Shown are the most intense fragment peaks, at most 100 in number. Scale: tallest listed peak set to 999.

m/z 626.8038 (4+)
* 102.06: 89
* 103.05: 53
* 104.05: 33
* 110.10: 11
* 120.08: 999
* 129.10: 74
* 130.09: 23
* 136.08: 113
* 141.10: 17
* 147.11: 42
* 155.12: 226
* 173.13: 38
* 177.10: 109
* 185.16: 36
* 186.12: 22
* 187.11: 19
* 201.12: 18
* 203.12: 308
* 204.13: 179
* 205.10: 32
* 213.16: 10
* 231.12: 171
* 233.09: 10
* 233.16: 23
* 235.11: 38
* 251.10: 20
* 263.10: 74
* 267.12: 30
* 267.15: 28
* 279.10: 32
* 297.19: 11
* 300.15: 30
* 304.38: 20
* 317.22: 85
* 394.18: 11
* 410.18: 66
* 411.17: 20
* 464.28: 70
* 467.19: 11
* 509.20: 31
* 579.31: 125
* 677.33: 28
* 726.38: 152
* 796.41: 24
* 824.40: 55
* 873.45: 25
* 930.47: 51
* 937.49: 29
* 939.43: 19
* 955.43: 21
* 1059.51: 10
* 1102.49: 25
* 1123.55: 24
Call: VMYDPAKHDAGFLEGFFDFIGK, probability 0.99
Modifications: none | Calculated mass: 2503.1882 Da | Mass error: -0.8 ppm | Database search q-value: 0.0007 | Neutral mass: 2503.186 Da | Order not fixed by the main ion series: V1-M2, P5-L13
Peak identities: 147.11 y1; 204.13 y2; 317.22 y3; 464.28 y4; 579.31 y5; 726.38 y6; 873.45 y7; 930.47 y8; 1059.51 y9; 231.12 b2; 394.18 b3; 509.20 b4; 129.10 y1-H2O; 130.09 y1-NH3; 186.12 y2-H2O; 187.11 y2-NH3; 203.12 a2; 177.10 internal GF-CO; 205.10 internal GF; 235.11 internal FD-CO; 251.10 internal YD-CO; 263.10 internal FD; 279.10 internal YD; 297.19 internal PAK; 300.15 internal LEG; 467.19 internal GFFD; 102.06 immonium E; 104.05 immonium M; 120.08 immonium F; 136.08 immonium Y

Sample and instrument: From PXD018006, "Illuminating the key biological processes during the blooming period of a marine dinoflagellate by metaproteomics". The sample derives from Prorocentrum donghaiense. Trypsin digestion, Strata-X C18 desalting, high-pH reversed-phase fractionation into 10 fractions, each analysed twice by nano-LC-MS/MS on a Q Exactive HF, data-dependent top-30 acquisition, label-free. Conditions of this sample: material: cells (field phytoplankton); setting: coastal sea, dinoflagellate bloom area; extract: tryptic peptides, high-pH reversed-phase fraction. enzyme=trypsin. Fragmentation: HCD; instrument: Q Exactive HF.